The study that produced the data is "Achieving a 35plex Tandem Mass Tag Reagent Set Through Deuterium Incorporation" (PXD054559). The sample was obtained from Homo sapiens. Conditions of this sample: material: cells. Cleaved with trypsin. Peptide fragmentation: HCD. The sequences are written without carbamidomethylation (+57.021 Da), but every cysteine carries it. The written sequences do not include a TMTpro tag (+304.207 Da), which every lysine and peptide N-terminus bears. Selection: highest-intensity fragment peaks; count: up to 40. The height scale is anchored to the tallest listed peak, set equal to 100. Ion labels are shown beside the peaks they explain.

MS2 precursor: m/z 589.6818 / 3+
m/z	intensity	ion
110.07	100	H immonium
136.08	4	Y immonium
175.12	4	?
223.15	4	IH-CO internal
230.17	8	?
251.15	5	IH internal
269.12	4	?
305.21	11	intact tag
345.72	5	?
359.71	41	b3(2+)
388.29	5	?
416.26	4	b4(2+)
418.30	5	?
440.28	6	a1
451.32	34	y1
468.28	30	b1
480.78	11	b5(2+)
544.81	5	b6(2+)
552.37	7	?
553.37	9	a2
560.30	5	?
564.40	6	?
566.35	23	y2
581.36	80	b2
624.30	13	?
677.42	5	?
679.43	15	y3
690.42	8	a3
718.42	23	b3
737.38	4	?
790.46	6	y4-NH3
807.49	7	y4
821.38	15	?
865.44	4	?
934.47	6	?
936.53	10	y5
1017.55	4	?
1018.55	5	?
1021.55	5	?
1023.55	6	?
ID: YIHIEQLDK
Match confidence: 0.99
Molecular formula: C69[13C]14H133N15[15N]4O22
Precursor error: +0.7 ppm
Bond coverage: 8 of 8
From protein: E3 ubiquitin-protein ligase HUWE1 (HUWE1, Q7Z6Z7)
Protein positions: 223-231
Measured neutral mass: 1766.024 Da
Termini: one end was not made by the enzyme
Residues the ladder does not order: none